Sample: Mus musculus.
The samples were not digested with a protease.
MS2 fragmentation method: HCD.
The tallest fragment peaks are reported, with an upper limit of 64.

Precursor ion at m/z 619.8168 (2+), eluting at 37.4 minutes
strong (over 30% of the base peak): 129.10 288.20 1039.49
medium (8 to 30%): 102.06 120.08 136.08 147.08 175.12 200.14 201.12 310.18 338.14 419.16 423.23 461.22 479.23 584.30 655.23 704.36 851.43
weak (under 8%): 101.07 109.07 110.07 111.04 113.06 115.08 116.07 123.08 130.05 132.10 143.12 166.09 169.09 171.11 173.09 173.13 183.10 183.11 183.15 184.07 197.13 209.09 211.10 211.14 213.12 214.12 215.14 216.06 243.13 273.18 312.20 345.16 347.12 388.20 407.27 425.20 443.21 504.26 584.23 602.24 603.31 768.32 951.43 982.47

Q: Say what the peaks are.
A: imm(E) at 102.06; imm(F) at 120.08; y1 at 175.12; b2-NH3 at 183.11; b2 at 200.14; y2 at 288.20; b4 at 388.20; y10(2+) at 584.30; y5 at 603.31; y6 at 704.36; y7 at 851.43; b9 at 951.43; y8 at 982.47; y9 at 1039.49

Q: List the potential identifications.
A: AKGMFTAEDLR, firm

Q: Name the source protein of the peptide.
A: V-type proton ATPase subunit F (Atp6v1f, Q9D1K2), residues 109 to 119.